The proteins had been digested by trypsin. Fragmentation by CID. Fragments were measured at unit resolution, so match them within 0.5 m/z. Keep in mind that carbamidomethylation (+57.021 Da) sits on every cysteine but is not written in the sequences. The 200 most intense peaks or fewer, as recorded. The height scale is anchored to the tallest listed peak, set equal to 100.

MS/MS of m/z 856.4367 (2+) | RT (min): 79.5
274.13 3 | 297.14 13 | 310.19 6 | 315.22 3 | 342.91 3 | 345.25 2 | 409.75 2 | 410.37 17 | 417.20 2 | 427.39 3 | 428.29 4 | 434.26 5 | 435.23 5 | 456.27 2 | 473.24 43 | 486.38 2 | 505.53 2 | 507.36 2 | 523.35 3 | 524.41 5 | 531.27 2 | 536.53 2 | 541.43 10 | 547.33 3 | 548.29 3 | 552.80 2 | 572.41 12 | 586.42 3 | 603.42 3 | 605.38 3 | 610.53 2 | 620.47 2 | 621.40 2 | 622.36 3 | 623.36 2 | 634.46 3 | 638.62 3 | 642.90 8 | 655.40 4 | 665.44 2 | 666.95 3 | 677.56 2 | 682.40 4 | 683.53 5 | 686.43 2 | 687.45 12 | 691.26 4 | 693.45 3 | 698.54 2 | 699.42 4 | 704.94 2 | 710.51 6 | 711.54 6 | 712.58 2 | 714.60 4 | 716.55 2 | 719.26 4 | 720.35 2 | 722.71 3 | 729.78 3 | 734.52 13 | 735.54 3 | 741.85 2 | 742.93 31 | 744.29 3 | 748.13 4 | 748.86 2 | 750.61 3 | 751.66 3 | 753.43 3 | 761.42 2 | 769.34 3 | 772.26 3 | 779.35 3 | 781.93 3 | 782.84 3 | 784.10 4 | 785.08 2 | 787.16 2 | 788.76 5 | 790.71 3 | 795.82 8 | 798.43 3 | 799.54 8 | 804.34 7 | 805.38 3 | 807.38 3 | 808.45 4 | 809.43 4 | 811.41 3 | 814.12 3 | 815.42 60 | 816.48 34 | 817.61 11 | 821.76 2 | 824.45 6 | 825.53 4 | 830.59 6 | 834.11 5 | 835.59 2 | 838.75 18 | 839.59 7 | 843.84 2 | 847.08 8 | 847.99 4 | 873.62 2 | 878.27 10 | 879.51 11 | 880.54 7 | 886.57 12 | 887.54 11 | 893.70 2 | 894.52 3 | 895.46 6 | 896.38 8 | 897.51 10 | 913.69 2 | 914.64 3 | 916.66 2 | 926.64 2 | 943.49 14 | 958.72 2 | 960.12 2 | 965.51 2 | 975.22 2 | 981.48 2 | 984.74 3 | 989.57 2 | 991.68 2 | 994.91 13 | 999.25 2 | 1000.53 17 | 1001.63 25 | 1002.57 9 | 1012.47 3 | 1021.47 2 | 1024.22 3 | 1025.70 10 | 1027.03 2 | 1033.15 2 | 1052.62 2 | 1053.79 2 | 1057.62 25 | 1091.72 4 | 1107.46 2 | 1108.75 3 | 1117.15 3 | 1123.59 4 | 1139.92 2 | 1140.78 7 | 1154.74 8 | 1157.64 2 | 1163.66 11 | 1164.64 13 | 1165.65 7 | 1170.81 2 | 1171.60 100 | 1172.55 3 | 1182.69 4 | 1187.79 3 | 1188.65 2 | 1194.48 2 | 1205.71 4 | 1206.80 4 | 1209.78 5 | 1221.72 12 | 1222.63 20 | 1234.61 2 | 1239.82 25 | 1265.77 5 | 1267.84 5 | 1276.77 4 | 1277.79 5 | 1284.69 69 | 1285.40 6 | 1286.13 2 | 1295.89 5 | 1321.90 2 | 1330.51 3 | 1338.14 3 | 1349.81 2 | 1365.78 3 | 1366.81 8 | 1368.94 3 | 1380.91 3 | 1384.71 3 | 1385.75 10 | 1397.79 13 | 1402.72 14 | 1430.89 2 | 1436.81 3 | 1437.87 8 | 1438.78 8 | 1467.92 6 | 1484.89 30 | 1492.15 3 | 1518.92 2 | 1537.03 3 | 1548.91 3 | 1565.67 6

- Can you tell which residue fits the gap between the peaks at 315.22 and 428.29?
  The gap comes to 113.07. The residue that fits is leucine or isoleucine (L/I), residue mass 113.08.

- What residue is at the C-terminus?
  Lysine (K)

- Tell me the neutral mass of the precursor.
  1710.859 Da, obtained as 2 × (m/z − 1.00728).

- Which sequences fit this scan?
  NISIINNQQDVYYK (99%)

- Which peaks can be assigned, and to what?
    297.14 b3-H2O
  310.19 y2
  315.22 b3
  410.37 b4-H2O
  428.29 b4
  456.27 y3-NH3
  473.24 y3
  523.35 b5-H2O
  524.41 b5-NH3
  541.43 b5
  572.41 y4
  642.90 y10²⁺
  655.40 b6
  687.45 y5
  742.93 y12²⁺
  798.43 y6-NH3
  799.54 y13²⁺
  815.42 y6
  816.48 y6 iso1
  879.51 b8-H2O
  897.51 b8
  943.49 y7
  1025.70 b9
  1057.62 y8
  1123.59 b10-NH3
  1171.60 y9
  1172.55 y9 iso1
  1221.72 b11-H2O
  1222.63 b11-NH3
  1239.82 b11
  1284.69 y10
  1384.71 b12-H2O
  1385.75 b12-NH3
  1397.79 y11
  1402.72 b12
  1484.89 y12

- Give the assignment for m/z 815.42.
  Assignment for m/z 815.42: y6, i.e. the last 6 residues (QDVYYK), charge 1+.